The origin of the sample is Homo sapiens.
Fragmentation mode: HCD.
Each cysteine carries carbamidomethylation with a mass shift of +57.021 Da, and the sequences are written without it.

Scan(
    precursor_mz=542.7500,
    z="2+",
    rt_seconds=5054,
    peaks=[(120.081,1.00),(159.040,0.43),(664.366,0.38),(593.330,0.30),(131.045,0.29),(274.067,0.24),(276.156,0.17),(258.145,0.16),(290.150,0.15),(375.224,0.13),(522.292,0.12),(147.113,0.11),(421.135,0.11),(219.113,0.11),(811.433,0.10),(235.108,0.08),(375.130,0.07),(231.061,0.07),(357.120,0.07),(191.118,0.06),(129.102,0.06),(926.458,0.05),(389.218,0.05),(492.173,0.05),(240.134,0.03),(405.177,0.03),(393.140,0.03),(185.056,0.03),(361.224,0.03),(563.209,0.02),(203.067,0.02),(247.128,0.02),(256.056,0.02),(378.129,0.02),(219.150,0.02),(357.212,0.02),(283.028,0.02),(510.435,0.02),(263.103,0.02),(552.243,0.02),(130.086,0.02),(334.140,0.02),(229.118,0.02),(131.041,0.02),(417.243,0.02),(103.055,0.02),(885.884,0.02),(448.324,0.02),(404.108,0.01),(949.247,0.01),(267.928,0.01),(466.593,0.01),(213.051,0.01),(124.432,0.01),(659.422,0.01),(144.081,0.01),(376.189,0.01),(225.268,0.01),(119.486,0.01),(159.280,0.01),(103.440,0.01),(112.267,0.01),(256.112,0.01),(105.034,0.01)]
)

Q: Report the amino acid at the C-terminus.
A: Lysine (K)

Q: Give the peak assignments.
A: 120.081 -> Imm-F, 129.102 -> y1-H2O, 130.086 -> y1-NH3, 131.045 -> a1, 147.113 -> y1, 159.040 -> b1, 191.118 -> FA-CO internal, 219.113 -> FA internal, 229.118 -> VE internal, 235.108 -> DF-CO internal, 256.056 -> b2-H2O, 258.145 -> y2-H2O, 263.103 -> DF internal, 274.067 -> b2, 276.156 -> y2, 290.150 -> FAA internal, 334.140 -> DFA internal, 357.212 -> y3-H2O, 375.224 -> y3, 376.189 -> FVE internal, 389.218 -> AAFV internal, 393.140 -> a3, 405.177 -> DFAA internal, 421.135 -> b3, 492.173 -> b4, 522.292 -> y4, 563.209 -> b5, 593.330 -> y5, 664.366 -> y6, 811.433 -> y7, 926.458 -> y8

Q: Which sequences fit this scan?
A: {"(+43.01)-DDFAAFVEK": 0.99}

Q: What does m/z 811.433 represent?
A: m/z 811.433 is identified as y7, representing the last 7 residues (FAAFVEK), charge 1+.

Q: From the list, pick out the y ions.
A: y1, y2, y3, y4, y5, y6, y7 and y8.

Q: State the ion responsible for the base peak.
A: The peak at m/z 120.081 is assigned to Imm-F, which represents the immonium ion of phenylalanine.